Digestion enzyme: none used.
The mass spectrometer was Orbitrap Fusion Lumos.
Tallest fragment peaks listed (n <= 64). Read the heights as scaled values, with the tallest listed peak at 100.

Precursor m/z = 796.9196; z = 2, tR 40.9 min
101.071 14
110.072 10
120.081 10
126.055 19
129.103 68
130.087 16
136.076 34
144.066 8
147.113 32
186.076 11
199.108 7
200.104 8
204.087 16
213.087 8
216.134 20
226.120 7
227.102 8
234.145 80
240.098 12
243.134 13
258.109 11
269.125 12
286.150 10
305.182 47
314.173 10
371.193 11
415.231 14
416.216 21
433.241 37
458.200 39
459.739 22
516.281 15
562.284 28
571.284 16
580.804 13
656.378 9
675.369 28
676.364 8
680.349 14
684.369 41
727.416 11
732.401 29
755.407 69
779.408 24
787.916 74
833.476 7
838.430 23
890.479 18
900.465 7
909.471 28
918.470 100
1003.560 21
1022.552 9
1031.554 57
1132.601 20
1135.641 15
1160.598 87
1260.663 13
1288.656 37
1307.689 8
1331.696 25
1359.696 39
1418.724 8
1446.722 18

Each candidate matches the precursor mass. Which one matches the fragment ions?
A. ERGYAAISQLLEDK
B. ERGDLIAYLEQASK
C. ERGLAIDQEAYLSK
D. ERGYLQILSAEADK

Choice B (ERGDLIAYLEQASK). The counts of b and y ions that match are 6 for A, 27 for B, 10 for C and 7 for D.

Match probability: 0.99
Peaks accounted for:
- imm. Q, 101.071
- y1-H2O, 129.103
- y1-NH3, 130.087
- imm. Y, 136.076
- y1, 147.113
- internal QA, 200.104
- y2-H2O, 216.134
- y2, 234.145
- internal EQ-H2O, 240.098
- internal LE, 243.134
- internal EQ, 258.109
- b2-NH3, 269.125
- b2, 286.150
- y3, 305.182
- internal LEQ, 371.193
- y4-H2O, 415.231
- y4-NH3, 416.216
- y4, 433.241
- b4, 458.200
- b8^2+, 459.739
- b9^2+, 516.281
- y5, 562.284
- b5, 571.284
- b10^2+, 580.804
- a6, 656.378
- y6, 675.369
- b12^2+, 680.349
- b6, 684.369
- a7, 727.416
- y13^2+, 732.401
- b7, 755.407
- p-H2O^2+, 787.916
- y7, 838.430
- a8, 890.479
- b8-H2O, 900.465
- y8, 909.471
- b8, 918.470
- a9, 1003.560
- y9, 1022.552
- b9, 1031.554
- a10, 1132.601
- y10, 1135.641
- b10, 1160.598
- a11, 1260.663
- b11, 1288.656
- y12, 1307.689
- a12, 1331.696
- b12, 1359.696
- a13, 1418.724
- b13, 1446.722